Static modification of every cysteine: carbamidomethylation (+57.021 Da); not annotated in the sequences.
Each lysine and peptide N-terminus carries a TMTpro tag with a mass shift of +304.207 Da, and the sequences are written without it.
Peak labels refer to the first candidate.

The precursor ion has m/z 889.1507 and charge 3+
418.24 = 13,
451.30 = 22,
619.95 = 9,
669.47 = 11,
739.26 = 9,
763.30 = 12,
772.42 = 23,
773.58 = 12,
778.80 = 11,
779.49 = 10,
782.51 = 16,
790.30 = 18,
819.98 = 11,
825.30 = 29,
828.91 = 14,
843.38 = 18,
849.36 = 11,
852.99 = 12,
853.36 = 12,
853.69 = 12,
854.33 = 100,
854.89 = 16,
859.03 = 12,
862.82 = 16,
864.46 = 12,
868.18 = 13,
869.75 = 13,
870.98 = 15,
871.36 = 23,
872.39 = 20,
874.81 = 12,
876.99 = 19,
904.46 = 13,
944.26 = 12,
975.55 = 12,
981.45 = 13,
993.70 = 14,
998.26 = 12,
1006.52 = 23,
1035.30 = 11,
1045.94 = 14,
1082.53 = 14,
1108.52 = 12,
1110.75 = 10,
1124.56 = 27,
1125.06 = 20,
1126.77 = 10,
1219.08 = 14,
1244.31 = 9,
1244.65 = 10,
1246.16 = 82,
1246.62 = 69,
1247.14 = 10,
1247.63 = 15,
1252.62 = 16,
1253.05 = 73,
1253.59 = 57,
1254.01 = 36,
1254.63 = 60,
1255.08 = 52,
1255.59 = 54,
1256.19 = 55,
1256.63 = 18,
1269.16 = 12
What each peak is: 854.33 y7+, 619.95 y11++, 778.80 y14++, 1045.94 y18++, 1124.56 y20++, 418.24 b1+, 739.26 b4+, 981.45 b6+, 1110.75 b7+, 1246.16 b20++, 1082.53 b17++ or a7+
Match: LSAYIEESTEISPSRPVLVDR
Probability correct: 99%
Alternative assignments: none
Elemental formula: C111[13C]7H194N28[15N]2O39; Precursor error: +0.3 ppm; Share of listed intensity explained: 21%; Cleavages seen: 8 of 20; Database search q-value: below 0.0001; Source protein: Carbamoyl phosphate synthase large chain (carB, A0A291Q485); Species: Streptomyces formicae; Measured neutral mass: 2664.430 Da; Residues whose order the peaks leave open: S2-A3, I5-E6, S8-E10, I11-S14, R15-D20

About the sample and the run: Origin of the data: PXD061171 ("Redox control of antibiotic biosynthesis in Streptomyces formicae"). The origin of the sample is Streptomyces formicae. Recorded for this sample: material: whole-cell biomass; medium: SFM agar; time: 5 days growth. Cleavage enzyme: trypsin. These are CID spectra acquired on Orbitrap Eclipse. Fragment m/z values are accurate only to about 0.5.